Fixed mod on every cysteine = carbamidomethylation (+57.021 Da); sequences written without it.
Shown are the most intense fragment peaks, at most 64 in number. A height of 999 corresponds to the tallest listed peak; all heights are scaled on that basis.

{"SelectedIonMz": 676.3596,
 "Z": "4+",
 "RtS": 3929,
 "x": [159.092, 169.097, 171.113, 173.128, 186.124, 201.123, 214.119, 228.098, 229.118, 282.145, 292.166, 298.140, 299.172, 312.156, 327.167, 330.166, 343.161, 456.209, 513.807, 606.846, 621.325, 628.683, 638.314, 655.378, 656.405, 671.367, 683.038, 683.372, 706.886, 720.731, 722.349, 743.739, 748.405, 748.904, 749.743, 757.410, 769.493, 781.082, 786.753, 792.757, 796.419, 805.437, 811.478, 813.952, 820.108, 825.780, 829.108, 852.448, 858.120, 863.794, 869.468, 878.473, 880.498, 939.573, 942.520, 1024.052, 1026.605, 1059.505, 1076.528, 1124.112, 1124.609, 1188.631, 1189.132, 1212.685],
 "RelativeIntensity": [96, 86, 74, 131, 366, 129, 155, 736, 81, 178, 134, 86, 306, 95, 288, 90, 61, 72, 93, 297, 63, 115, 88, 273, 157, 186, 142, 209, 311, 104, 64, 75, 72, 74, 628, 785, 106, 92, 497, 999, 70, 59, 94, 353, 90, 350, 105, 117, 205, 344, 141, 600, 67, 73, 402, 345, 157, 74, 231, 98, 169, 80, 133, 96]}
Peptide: [Acetyl]-ANVESLYKELTAEWSKRPPNTVK - near certain, 99%
Mods: acetylation on the N-terminus
Precursor error: +0.7 ppm
Explained intensity: 84%
Source protein: 26S proteasome non-ATPase regulatory subunit 8 (Rpn12, Q9V436)
Residues: 2-24
Organism: Drosophila melanogaster
Order not fixed by the main ion series: P18-K23
Ion assignments:
y6 655.378
y7 811.478
y8 939.573
y9 1026.605
y9++ 513.807
y10 1212.685
y10++ 606.846
y11++ 671.367
y12++ 706.886
y13++ 757.410
y14++ 813.952
y15++ 878.473
y16++ 942.520
y16+++ 628.683
y17++ 1024.052
y17+++ 683.038
y18+++ 720.731
y19++ 1124.112
y19+++ 749.743
y20++ 1188.631
y20+++ 792.757
y21+++ 825.780
y22+++ 863.794
b2 228.098
b3 327.167
b4 456.209
b9 1076.528
y13-H2O++ 748.405
y13-NH3++ 748.904
y14-NH3++ 805.437
y15-H2O++ 869.468
b6-H2O 638.314
b9-NH3 1059.505
a3 299.172
internal-SL-CO 173.128
internal-NV-CO 186.124
internal-SL 201.123
internal-NV 214.119
internal-VE 229.118
internal-YK 292.166
internal-ESL-H2O 312.156
internal-ESL 330.166
internal-NVE 343.161
immonium W 159.092
y17+++ iso1 683.372
y19++ iso1 1124.609
y20++ iso1 1189.132

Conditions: Species sampled: Drosophila melanogaster. Sample details: material: ovary; genotype: transgenic Zucchini-TurboID; treatment: bait: Zucchini-TurboID; extract: streptavidin-enriched biotinylated peptides. Cleavage enzyme: trypsin. The instrument was Orbitrap Eclipse, and the fragmentation method was HCD.